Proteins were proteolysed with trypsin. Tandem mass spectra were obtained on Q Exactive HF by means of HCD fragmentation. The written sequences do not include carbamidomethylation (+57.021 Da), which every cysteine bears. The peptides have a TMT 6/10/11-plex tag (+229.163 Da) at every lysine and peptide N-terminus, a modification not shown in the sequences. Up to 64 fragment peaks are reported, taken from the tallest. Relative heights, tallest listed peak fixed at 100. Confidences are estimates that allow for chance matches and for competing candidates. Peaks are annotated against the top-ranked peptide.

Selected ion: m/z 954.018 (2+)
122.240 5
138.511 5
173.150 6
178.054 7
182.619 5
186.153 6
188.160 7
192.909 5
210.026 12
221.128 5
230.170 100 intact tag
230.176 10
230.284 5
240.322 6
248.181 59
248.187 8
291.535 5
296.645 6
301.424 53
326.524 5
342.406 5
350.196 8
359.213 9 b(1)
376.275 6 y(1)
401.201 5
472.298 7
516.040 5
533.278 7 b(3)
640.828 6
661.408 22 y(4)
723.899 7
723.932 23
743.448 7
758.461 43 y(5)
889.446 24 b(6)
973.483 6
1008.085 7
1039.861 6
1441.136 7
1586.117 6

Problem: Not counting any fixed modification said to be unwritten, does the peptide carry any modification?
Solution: Yes, this peptide has oxidation on M7.

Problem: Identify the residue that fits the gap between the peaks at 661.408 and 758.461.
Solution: For a gap of 97.053, the match is proline (P), with residue mass 97.053.

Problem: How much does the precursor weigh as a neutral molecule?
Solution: Mass (neutral) 1906.021 Da, computed as (m/z − 1.00728) × 2.

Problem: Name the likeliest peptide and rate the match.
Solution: ESSLQDM[+15.9949]LPPSTK
Certainty: near certain, 99%

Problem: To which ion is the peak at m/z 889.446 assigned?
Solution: m/z 889.446 corresponds to b(6), i.e. the first 6 residues (ESSLQD), charge 1+.

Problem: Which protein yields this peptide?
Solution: Carbonic anhydrase 4 (Ca4, Q64444), residues 194 to 206 (not unique: other genes encoding it, 1).

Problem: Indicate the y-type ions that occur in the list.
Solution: y1, y4 and y5.

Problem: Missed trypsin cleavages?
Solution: Missed sites: 0.